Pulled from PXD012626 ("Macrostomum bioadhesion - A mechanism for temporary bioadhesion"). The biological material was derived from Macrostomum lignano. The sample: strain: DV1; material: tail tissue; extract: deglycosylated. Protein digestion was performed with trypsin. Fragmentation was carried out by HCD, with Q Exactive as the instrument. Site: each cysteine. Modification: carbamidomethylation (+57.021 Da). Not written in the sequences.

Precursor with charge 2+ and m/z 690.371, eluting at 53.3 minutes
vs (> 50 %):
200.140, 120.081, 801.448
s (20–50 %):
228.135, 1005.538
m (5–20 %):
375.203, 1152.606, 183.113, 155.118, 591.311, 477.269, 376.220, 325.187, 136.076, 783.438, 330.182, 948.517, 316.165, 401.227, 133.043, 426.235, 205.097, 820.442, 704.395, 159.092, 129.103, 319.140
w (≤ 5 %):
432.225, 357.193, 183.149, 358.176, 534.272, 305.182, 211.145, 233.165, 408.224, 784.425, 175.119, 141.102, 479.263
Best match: NLFGFPLNTAGTK
Conf.: 99%
Mods: none
Elemental formula: C64H98N16O18
Calculated monoisotopic mass: 1378.7245 Da
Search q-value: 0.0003
Measured neutral mass: 1378.727 Da
Fragment ions:
200.140	a2
120.081	imm F
801.448	y8
228.135	b2
1005.538	y10
375.203	b3
1152.606	y11
591.311	y6
477.269	y5
376.220	y4
325.187	PLN internal
783.438	y8-H2O
948.517	y9
401.227	y8²⁺
426.235	PLNT internal
205.097	FG internal
704.395	y7
129.103	y1-H2O
432.225	b4
357.193	b3-H2O
183.149	PL-CO internal
358.176	b3-NH3
305.182	y3
211.145	PL internal
784.425	y8-NH3